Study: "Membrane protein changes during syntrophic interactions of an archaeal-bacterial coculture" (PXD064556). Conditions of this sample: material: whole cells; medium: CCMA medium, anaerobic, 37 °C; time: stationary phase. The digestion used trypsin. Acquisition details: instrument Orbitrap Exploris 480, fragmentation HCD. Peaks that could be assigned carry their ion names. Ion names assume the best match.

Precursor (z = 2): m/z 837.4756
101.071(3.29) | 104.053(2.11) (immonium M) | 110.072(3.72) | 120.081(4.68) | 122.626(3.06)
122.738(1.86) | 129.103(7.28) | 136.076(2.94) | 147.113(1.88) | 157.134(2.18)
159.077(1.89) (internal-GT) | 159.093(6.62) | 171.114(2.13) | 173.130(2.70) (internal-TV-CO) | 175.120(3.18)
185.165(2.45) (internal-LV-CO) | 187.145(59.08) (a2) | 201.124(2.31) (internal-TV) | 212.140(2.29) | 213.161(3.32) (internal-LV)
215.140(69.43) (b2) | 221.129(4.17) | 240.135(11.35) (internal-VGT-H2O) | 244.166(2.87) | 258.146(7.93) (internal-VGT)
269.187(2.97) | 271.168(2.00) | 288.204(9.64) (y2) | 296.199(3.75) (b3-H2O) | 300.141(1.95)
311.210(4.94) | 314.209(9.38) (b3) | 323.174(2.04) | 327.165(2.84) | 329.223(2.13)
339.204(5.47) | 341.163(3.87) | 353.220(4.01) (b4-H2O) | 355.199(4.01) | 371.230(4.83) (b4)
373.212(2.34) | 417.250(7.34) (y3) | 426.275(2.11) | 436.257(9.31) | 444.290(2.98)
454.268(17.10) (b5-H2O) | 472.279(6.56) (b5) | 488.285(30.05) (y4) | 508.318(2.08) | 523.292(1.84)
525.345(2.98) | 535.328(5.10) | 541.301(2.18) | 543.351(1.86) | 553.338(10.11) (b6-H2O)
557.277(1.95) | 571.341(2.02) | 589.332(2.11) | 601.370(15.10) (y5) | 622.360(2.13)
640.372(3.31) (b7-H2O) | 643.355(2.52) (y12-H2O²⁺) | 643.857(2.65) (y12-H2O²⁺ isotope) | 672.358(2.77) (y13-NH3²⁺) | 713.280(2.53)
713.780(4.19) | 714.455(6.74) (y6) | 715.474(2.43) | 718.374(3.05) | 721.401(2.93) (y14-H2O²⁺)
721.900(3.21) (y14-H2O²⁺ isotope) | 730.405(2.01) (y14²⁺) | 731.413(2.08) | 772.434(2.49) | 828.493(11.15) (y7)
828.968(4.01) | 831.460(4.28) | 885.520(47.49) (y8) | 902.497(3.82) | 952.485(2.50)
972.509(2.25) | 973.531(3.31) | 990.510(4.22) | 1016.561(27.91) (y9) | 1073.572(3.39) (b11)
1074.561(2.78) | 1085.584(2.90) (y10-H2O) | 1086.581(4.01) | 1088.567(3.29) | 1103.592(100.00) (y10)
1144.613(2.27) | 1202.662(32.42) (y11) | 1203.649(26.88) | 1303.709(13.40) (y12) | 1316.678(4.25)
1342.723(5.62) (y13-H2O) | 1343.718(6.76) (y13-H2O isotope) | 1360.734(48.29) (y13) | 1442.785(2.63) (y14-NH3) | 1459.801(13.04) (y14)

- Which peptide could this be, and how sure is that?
  TLVGTVSMGNLIAERI
Chance of being right: 0.99

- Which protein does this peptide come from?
  3-isopropylmalate dehydrogenase (leuB, Q726X1, Nitratidesulfovibrio vulgaris), residues 342 to 357.